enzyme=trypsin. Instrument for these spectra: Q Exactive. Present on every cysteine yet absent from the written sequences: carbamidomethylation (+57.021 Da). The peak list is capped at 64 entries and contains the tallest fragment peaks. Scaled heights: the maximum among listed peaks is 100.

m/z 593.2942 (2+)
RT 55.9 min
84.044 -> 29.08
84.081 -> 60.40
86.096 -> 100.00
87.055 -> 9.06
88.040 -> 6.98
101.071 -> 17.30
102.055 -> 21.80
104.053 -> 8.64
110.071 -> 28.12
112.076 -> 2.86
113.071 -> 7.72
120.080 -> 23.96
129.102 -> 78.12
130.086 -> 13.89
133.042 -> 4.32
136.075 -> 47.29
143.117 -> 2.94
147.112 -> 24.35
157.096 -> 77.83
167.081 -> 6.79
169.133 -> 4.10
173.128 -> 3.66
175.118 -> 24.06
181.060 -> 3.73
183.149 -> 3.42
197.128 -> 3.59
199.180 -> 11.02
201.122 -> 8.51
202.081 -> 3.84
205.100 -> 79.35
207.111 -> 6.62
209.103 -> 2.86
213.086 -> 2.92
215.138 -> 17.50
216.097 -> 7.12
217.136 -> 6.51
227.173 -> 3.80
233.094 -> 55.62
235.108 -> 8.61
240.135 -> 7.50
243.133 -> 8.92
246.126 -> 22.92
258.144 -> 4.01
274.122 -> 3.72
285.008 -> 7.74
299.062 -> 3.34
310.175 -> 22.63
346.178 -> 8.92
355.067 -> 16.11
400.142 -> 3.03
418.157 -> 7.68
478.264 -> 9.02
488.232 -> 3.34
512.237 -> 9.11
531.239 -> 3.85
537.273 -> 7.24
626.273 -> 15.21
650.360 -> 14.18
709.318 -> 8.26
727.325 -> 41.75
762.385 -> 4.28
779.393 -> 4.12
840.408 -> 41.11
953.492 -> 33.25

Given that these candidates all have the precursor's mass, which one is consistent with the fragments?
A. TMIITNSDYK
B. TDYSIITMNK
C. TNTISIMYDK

Answer: A
b and y ion matches: 9 for A, 1 for B and 2 for C.

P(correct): 99%
Assignments: {"84.081": "Imm-K-NH3", "86.096": "Imm-L/I", "87.055": "Imm-N", "88.040": "Imm-D", "104.053": "Imm-M", "129.102": "y1-H2O+", "130.086": "y1-NH3+", "136.075": "Imm-Y", "147.112": "y1+", "197.128": "int(IT-H2O)", "199.180": "int(II-CO)", "202.081": "int(NS)", "205.100": "a2+", "215.138": "int(IT)", "216.097": "int(TN)", "227.173": "int(II)", "233.094": "b2+", "310.175": "y2+", "346.178": "b3+", "418.157": "int(TNSD)", "512.237": "y4+", "626.273": "y5+", "709.318": "y6-H2O+", "727.325": "y6+", "840.408": "y7+", "953.492": "y8+"}